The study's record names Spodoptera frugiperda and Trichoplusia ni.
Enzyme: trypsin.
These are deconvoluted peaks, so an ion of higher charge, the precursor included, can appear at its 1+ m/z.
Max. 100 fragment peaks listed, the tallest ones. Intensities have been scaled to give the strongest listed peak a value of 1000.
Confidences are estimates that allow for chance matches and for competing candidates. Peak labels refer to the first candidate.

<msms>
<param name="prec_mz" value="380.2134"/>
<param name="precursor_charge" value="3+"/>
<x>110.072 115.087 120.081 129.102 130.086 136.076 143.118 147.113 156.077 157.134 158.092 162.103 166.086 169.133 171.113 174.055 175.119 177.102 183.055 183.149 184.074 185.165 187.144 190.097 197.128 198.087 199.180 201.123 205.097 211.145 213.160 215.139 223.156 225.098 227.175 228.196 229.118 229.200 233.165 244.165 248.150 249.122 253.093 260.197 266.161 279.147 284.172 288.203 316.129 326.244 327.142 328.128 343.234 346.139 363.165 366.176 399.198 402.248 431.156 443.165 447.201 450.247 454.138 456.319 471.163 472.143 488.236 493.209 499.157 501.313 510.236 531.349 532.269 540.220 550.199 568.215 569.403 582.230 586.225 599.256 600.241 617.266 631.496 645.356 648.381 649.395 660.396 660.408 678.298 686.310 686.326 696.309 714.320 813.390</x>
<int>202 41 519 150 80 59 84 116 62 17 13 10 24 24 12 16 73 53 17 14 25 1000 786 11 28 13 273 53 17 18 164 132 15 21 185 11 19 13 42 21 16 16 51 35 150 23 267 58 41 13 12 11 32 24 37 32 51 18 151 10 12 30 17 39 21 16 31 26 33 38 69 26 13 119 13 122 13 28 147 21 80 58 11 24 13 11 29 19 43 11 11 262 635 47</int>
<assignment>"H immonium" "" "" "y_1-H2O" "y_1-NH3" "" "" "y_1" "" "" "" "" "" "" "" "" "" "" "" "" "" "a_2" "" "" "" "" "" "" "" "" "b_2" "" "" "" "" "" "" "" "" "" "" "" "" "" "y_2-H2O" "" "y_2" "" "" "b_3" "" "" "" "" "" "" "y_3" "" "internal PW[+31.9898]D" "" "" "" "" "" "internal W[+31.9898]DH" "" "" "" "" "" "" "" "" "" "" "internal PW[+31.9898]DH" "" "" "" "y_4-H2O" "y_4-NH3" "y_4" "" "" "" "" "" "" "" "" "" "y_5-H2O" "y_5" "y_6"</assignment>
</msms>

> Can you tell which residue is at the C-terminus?
Lysine, symbol K.

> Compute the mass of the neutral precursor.
Result 1137.618 Da; calc: (m/z − 1.00728) × 3.

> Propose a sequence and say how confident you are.
1. VILVPW[+31.9898]DHK, 90%

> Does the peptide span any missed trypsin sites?
No missed cleavages.